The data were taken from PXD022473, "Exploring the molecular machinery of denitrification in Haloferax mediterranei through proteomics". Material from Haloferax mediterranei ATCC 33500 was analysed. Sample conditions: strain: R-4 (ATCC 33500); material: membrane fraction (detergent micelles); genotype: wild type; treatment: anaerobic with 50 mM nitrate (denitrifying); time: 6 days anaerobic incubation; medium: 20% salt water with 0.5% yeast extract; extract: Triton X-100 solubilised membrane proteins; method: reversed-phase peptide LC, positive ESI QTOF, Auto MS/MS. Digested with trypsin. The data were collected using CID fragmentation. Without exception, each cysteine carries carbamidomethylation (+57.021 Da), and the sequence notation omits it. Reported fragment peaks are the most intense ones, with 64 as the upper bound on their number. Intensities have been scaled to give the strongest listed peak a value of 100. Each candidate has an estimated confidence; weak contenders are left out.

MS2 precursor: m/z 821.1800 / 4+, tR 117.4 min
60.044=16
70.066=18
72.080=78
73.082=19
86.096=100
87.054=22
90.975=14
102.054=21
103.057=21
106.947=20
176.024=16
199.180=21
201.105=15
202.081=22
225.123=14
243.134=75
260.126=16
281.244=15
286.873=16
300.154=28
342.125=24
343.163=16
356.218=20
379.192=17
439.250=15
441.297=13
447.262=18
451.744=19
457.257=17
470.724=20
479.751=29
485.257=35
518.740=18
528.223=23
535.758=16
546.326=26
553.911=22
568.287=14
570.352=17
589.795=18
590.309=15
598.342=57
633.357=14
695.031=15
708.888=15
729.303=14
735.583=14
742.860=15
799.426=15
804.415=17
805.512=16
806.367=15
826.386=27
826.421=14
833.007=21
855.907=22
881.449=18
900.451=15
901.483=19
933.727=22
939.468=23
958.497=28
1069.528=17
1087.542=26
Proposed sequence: IEIEIPDEVSAEVSNLELTIEGPNGSVTK[Carbamyl]R (confidence 0.40)
Precursor neutral mass: 3280.691 Da
Peak annotations: y3 at 447.262; y4 at 546.326; y5 at 633.357; y7 at 804.415; y8 at 901.483; y9 at 958.497; y9^2 at 479.751; y10 at 1087.542; b2 at 243.134; b3 at 356.218; b4 at 485.257; b5 at 598.342; b8 at 939.468; y10-H2O at 1069.528; y10-NH3^2 at 535.758; b2-H2O at 225.123; SN internal at 202.081; AEV internal at 300.154; PDE internal at 342.125; PDEVS internal at 528.223; imm(S) at 60.044; imm(P) at 70.066; imm(V) at 72.080; imm(L/I) at 86.096; imm(N) at 87.054; imm(E) at 102.054